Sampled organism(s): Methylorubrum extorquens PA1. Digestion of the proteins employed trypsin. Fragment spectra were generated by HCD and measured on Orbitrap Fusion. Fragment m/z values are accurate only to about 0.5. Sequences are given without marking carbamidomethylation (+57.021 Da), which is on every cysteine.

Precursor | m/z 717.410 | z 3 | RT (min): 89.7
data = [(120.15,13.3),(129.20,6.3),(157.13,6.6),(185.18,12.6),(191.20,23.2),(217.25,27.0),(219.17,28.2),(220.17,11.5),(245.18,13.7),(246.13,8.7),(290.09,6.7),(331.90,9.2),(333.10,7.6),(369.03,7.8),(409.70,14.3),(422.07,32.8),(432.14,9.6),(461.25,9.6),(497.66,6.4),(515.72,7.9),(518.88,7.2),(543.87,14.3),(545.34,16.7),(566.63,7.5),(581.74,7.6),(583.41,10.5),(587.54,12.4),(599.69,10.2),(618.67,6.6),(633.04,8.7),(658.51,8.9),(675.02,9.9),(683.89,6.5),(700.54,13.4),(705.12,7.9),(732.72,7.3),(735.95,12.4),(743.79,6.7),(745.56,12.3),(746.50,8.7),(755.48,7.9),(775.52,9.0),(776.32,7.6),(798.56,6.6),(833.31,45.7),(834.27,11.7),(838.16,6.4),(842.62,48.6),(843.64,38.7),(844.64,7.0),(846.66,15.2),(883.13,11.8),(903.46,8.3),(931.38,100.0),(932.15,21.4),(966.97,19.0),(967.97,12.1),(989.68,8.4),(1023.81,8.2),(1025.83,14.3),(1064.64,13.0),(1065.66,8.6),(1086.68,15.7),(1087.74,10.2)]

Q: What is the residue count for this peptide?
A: Number of residues: 20.

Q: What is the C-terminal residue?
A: It is arginine (R).

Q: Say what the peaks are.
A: 931.38 y17++, 842.62 y8, 833.31 y15++, 422.07 y8++, 219.17 b2, 191.20 a2, 966.97 y18++, 545.34 y5, 1086.68 y10, 543.87 y10++, 245.18 y2-NH3, 120.15 immonium F, 1064.64 b10, 745.56 y7, 583.41 b6, 1087.74 y10 13C, 775.52 y14-H2O++, 658.51 y6, 1065.66 b10 13C, 989.68 y9, 290.09 b3, 157.13 y1-H2O

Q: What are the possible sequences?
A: AFAPVPRDPLPFPSLLVASR
Estimated confidence: firm, 99%

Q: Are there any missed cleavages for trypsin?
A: Number missed: 1, directly after R7.